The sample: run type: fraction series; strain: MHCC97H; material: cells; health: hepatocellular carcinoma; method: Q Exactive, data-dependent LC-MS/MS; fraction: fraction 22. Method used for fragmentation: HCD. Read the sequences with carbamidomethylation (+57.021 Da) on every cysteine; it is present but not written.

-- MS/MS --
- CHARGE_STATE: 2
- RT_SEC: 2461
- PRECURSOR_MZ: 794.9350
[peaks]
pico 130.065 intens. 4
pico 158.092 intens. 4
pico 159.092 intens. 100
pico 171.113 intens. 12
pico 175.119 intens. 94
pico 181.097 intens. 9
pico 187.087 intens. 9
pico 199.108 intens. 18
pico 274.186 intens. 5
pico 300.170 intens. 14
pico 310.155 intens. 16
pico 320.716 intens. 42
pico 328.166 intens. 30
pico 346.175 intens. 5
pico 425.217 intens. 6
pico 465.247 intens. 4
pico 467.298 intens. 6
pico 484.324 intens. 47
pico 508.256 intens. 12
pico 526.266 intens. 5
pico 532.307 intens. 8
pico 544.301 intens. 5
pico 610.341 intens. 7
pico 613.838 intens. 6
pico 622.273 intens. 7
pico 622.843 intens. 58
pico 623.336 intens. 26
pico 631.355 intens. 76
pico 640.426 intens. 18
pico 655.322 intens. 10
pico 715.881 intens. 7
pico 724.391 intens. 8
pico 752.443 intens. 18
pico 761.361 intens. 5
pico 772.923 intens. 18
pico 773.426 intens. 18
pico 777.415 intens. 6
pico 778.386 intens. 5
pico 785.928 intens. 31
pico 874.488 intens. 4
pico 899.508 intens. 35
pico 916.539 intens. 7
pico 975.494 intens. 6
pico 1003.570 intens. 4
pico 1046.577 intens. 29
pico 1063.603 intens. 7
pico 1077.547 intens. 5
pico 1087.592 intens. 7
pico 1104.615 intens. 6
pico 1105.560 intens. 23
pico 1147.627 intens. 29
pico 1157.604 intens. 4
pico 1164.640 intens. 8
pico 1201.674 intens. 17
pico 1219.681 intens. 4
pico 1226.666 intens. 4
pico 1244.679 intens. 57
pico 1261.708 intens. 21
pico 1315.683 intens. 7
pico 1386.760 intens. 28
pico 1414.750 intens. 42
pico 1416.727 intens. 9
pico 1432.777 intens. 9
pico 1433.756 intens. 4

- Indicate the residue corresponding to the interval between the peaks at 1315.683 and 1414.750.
  With a residue mass of 99.068, valine (V) matches the gap of 99.067.

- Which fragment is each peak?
  175.119 is y1 +R, 274.186 is y2 +V, 484.324 is y4 +PL, 640.426 is y5 +R, 916.539 is y7 +FE, 1063.603 is y8 +F, 532.307 is y8^2, 1261.708 is y10 +PT, 631.355 is y10^2, 724.391 is y11^2 +W, 328.166 is b2 +(+42.01)-VW, 425.217 is b3 +P, 526.266 is b4 +T, 1315.683 is b10, 1414.750 is b11 +V, 158.092 is y1-NH3, 467.298 is y4-NH3, 752.443 is y6-NH3, 899.508 is y7-NH3, 1046.577 is y8-NH3, 1147.627 is y9-NH3, 1244.679 is y10-NH3, 622.843 is y10-NH3^2, 715.881 is y11-NH3^2, 310.155 is b2-H2O, 508.256 is b4-H2O, 655.322 is b5-H2O, 300.170 is a2, 1386.760 is a11, 785.928 is p-H2O^2, 171.113 is int PT-CO, 181.097 is int PT-H2O, 199.108 is int PT, 346.175 is int PTF, 778.386 is int PTFFER, 159.092 is immonium W

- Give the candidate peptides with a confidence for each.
  1. (+42.01)-VWPTFFERPLVR	near certain

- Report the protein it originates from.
  Aldo-keto reductase family 1 member B15 (AKR1B15, C9JRZ8), residues 79 to 90.